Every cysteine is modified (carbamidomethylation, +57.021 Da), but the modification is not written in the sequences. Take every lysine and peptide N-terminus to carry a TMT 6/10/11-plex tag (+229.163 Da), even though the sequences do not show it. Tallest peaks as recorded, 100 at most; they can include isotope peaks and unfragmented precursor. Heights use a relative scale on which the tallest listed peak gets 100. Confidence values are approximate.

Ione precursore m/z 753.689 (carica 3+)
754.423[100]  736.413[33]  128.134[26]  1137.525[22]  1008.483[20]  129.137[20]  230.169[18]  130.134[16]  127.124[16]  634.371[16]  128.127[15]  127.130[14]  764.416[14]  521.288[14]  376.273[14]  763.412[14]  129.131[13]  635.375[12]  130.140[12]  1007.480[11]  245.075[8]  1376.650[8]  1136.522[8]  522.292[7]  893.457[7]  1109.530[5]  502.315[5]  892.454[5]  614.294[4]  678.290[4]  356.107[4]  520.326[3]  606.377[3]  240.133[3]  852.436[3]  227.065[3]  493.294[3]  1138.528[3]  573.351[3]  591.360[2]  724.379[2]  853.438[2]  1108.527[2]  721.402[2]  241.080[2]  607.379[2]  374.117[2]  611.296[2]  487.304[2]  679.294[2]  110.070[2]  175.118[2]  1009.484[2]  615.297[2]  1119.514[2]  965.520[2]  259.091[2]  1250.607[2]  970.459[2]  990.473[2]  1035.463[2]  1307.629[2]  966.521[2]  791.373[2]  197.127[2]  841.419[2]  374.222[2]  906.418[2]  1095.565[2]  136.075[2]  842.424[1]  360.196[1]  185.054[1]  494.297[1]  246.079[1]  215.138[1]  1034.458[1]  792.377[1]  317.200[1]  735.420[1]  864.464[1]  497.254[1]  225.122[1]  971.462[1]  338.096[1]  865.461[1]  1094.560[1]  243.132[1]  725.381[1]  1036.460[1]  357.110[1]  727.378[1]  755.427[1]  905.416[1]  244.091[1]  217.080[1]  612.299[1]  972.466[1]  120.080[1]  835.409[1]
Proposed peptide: M(+15.99)EGDLNEMEIQLNHANR, 90%
Modified residues: oxidation on M1 | Chemical formula: C89[13C]4H152N27[15N]O33S2 | Theoretical neutral mass: 2258.0623 Da | Matched intensity: 34% | Precursor neutral mass: 2258.045 Da | Order not shown by the fragments: M1-D4, A15-N16
Ion assignments:
110.07 → imm H
127.12 → tag reporter
127.13 → tag reporter
128.13 → tag reporter
128.13 → tag reporter
129.13 → tag reporter
129.14 → tag reporter
130.13 → tag reporter
130.14 → tag reporter
175.12 → y1
230.17 → whole tag
360.20 → y3
497.25 → y4
611.30 → y5
612.30 → y5 isotope
614.29 → b4-CH4SO
615.30 → b4-CH4SO isotope
678.29 → b4
679.29 → b4 isotope
724.38 → y6
725.38 → y6 isotope
727.38 → b5-CH4SO
791.37 → b5
792.38 → b5 isotope
835.41 → y7-NH3
841.42 → b6-CH4SO
842.42 → b6-CH4SO isotope
852.44 → y7
853.44 → y7 isotope
905.42 → b6
965.52 → y8
966.52 → y8 isotope
970.46 → b7-CH4SO
971.46 → b7-CH4SO isotope
972.47 → b7-CH4SO 2nd isotope
1034.46 → b7
1094.56 → y9
1095.57 → y9 isotope

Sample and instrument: Proteolytic enzyme: trypsin. The peptide ions were fragmented by HCD.